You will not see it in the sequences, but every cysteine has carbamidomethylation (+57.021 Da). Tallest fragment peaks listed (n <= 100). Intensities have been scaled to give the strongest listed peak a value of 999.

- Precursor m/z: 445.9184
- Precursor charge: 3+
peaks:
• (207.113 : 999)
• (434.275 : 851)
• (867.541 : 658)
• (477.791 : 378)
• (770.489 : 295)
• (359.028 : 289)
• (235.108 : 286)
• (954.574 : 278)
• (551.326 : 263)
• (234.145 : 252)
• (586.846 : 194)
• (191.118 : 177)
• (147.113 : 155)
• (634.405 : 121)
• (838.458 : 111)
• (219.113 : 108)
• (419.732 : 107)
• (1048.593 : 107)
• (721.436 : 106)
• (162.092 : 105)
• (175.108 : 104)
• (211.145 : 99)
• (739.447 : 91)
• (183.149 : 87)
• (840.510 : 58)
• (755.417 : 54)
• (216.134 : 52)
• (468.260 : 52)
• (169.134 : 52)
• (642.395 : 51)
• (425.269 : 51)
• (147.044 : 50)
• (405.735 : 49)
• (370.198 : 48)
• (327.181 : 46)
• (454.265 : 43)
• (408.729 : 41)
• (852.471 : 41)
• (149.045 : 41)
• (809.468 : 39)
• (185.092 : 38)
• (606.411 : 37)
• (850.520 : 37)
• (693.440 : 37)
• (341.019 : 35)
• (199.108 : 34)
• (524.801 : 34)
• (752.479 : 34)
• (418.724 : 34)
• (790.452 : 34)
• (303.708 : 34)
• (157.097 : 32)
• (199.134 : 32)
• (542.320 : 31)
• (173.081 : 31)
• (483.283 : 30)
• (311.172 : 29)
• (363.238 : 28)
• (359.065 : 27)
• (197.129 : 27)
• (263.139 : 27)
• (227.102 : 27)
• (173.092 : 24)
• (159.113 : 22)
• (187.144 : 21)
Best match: YAFSPPRGLLSK
Posterior probability: 99%
Mods: none
Chemical formula: C63H98N16O16
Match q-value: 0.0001
Protein: Diacylglycerol lipase-beta (Daglb, Q91WC9)
Protein positions: 466-477
Species: Mus musculus
Precursor neutral mass: 1334.733 Da
Residues whose order the peaks leave open: P6-L10
Identified fragments: a2 (207.113), y8++ (434.275), y8 (867.541), y9++ (477.791), y7 (770.489), b2 (235.108), y9 (954.574), y10++ (551.326), y2 (234.145), y11++ (586.846), int AF-CO (191.118), y1 (147.113), int PPRGLL (634.405), int AF (219.113), y2-H2O (216.134), y8-H2O++ (425.269), int SP (185.092), y8-NH3 (850.520), y7-H2O (752.479), int SP-CO (157.097), y10-H2O++ (542.320)

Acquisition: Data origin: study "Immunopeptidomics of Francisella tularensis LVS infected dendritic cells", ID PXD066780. The workflow contained no protease digestion step. Analysis was carried out on Q Exactive.